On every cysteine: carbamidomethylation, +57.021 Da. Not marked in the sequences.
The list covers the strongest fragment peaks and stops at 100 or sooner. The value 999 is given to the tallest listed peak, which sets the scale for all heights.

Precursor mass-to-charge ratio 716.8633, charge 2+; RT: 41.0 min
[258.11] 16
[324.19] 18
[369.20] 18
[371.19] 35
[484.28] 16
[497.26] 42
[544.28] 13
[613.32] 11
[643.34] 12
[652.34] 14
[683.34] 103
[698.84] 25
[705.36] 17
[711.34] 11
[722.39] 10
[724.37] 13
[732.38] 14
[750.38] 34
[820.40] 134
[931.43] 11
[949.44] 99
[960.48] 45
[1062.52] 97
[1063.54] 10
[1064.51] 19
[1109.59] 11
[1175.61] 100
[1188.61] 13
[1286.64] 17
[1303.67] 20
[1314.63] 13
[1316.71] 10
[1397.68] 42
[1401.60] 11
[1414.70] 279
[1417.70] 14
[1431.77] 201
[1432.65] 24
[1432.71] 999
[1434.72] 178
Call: EQLLEHWQGHR
Confidence: firm
Modifications: none; Chemical formula: C63H93N21O18; Error: +7.9 ppm; Intensity explained: 66%; Bonds covered: 8 of 10; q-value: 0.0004; Measured neutral mass: 1431.712 Da; Specificity: one end was not made by the enzyme; Residues whose order the peaks leave open: G9-R11
Annotated peaks: 258.11 is b(2)+; 369.20 is y(3)+; 371.19 is b(3)+; 484.28 is b(4)+; 497.26 is y(4)+; 613.32 is b(5)+; 643.34 is y(10)-H2O++; 652.34 is y(10)++; 683.34 is y(5)+; 722.39 is a(6)+; 732.38 is b(6)-H2O+; 750.38 is b(6)+; 820.40 is y(6)+; 931.43 is y(7)-H2O+; 949.44 is y(7)+; 1062.52 is y(8)+; 1064.51 is b(8)+; 1175.61 is y(9)+; 1286.64 is y(10)-NH3+; 1303.67 is y(10)+; 1432.71 is precursor+

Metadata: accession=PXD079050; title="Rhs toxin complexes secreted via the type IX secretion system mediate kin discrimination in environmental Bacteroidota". Biological source: Chryseobacterium nematophagum. Sample conditions: material: culture supernatant (secreted proteins); time: overnight culture; extract: TCA precipitation. Protease used: trypsin. Data acquired on timsTOF HT.